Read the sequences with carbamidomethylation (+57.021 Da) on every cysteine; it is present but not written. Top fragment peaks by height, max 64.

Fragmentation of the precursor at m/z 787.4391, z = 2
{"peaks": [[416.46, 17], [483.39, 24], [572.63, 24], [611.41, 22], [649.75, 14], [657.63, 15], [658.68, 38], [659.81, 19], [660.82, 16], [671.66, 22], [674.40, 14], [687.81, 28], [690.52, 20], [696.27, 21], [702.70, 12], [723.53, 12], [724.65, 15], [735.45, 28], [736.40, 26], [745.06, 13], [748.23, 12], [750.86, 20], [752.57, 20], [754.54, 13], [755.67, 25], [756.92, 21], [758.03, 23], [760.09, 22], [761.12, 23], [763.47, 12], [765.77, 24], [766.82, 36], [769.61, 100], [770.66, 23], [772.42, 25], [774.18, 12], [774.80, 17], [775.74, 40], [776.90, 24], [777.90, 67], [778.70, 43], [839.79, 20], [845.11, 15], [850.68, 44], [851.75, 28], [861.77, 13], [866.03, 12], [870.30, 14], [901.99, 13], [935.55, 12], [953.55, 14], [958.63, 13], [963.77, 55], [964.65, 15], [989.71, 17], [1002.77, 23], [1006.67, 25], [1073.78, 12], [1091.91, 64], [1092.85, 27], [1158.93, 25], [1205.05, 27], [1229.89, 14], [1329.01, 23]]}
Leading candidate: AVAQLQLDYGVAVAR
Confidence in the match: 99%
Elemental formula: C70H116N20O21
Intensity explained: 34%
Bonds covered: 10 of 14
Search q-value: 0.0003
Order not shown by the fragments: A1-V2, A3-Q4, G10-V11, A14-R15
Peak labels: y4 (416.46), b5 (483.39), y6 (572.63), b6 (611.41), y13^2 (702.70), b7 (724.65), y7 (735.45), b8 (839.79), y8 (850.68), y8+i (851.75), y9 (963.77), y9+i (964.65), b9 (1002.77), y10-H2O (1073.78), y10 (1091.91), y10+i (1092.85), b11 (1158.93), y11 (1205.05), b12 (1229.89), b13 (1329.01)

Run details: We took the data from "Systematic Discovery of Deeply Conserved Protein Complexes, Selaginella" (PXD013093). Species sampled: Selaginella moellendorffii. Sample conditions: run type: fraction series; material: green tissue; extract: native protein extract, size exclusion chromatography; fraction: SEC fraction 30. Protease: trypsin. The instrument was Orbitrap Fusion Lumos. Expect fragment mass errors of up to 0.5 m/z.